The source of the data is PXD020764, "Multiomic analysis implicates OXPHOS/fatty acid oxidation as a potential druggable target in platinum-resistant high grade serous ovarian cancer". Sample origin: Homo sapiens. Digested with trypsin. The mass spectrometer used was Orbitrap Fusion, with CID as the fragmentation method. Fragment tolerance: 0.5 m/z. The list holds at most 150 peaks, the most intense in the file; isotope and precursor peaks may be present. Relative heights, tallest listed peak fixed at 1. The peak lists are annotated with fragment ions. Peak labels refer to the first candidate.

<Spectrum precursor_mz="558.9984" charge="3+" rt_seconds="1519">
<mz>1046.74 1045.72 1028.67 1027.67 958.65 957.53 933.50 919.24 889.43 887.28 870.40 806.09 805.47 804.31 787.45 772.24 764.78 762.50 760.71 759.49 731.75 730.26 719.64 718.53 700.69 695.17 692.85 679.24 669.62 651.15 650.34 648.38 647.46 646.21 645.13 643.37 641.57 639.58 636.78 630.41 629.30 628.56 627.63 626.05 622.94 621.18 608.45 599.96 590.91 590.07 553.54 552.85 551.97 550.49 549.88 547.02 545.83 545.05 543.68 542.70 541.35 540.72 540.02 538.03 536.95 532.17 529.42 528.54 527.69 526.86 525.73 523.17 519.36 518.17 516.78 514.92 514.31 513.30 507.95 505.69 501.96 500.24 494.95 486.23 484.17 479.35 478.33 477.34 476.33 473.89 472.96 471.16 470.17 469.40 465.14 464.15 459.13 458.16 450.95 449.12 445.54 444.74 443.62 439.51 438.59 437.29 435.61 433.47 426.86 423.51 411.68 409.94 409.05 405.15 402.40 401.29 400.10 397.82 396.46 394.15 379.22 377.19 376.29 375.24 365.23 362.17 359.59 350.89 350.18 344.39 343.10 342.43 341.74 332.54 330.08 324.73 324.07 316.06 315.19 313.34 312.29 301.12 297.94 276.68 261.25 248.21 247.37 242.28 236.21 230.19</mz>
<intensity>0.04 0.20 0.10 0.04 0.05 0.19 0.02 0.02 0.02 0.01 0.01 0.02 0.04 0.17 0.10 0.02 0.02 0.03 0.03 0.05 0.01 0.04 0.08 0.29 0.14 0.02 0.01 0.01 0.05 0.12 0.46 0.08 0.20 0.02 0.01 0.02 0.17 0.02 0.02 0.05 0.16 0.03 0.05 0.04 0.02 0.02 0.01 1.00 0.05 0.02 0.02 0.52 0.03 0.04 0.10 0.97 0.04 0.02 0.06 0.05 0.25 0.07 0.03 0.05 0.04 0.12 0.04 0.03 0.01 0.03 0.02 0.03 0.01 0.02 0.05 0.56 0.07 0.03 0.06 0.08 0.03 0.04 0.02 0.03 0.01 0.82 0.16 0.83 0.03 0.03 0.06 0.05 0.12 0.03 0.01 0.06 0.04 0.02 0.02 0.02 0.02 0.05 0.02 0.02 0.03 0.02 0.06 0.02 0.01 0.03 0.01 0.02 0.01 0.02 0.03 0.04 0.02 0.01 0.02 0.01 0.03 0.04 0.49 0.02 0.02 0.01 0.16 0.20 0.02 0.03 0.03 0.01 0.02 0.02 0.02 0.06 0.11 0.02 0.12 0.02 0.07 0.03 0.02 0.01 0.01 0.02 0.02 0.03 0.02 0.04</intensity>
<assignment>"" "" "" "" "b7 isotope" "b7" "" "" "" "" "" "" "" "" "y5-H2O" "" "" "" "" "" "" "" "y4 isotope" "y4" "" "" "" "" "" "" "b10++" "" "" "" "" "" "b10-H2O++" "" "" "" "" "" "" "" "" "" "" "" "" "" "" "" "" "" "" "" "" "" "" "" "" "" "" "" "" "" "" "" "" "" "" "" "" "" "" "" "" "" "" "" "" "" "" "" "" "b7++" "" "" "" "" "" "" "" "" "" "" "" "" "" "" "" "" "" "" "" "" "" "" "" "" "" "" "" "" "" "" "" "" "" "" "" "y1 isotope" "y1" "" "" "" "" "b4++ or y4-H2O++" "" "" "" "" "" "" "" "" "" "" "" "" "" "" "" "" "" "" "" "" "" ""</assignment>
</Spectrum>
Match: (+229.16)-QLQTAVSNVEK(+229.16) 90%
Chemical formula: C67[13C]8H129N17[15N]2O23 | Monoisotopic mass: 1673.9718 Da | Precursor error: +0.9 ppm | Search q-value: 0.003 | Protein match: CBY1-interacting BAR domain-containing protein 1 (CIBAR1, A1XBS5) | Measured neutral mass: 1673.973 Da